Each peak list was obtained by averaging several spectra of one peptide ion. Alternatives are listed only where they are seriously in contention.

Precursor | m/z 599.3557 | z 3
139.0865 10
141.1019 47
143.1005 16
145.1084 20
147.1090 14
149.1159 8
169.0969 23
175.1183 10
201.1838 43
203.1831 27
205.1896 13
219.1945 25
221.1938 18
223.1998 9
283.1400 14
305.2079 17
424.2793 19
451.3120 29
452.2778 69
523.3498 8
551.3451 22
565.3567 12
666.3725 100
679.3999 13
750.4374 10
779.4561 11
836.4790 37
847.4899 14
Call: (itraq8)-FVDIGIPANNK(itraq8) [very strong, 99%]
Calculated monoisotopic mass: 1795.0453 Da
Explained intensity: 68%
Bonds covered: 10 of 10
Order not shown by the fragments: none
Fragment assignments: b3 (666.3725), b1 (452.2778), internal-PA-CO (141.1019), b5 (836.4790), y1 (451.3120), internal-PA (169.0969), b2 (551.3451), a1 (424.2793), cleaved tag (305.2079), internal-PAN (283.1400), y5 (847.4899), y3 (679.3999), y2 (565.3567), b4 (779.4561), y4 (750.4374), a2 (523.3498)

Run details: The biological source of the sample is Arabidopsis thaliana. The spectra were recorded with HCD fragmentation.